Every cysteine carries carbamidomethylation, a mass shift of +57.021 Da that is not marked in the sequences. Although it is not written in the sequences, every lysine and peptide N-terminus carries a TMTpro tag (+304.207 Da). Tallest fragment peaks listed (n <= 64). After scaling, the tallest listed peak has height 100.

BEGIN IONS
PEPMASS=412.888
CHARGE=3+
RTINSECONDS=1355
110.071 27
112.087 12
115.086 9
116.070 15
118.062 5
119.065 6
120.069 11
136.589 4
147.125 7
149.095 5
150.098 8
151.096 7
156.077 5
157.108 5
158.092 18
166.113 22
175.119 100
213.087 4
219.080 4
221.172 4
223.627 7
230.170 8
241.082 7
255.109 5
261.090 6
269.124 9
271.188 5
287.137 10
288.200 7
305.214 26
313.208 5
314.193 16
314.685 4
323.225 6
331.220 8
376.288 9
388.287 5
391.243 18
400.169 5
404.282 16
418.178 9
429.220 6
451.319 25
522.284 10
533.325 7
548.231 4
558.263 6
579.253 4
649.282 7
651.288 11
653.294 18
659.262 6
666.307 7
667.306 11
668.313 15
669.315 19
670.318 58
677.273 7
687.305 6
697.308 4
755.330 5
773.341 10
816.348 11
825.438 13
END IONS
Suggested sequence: VEEEDRR (0.95)
Backbone bonds with an ion: 5 of 6
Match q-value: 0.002
Observed mass: 1235.642 Da
Order not shown by the fragments: none
Fragment assignments:
m/z 175.12: y1
m/z 331.22: y2
m/z 166.11: y2²⁺
m/z 223.63: y3²⁺
m/z 404.28: b1
m/z 533.33: b2
m/z 157.11: y1-H2O
m/z 158.09: y1-NH3
m/z 313.21: y2-H2O
m/z 314.19: y2-NH3
m/z 429.22: y3-NH3
m/z 558.26: y4-NH3
m/z 687.31: y5-NH3
m/z 816.35: y6-NH3
m/z 376.29: a1
m/z 112.09: immonium R-NH3
m/z 305.21: tag ion

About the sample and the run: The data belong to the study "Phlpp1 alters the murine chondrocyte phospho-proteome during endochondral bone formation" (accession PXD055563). Sample from Mus musculus. Sample details: material: chondrocytes; extract: total protein (unenriched); fraction: 05. Protease for the digest: trypsin. Acquisition instrument: Orbitrap Fusion Lumos.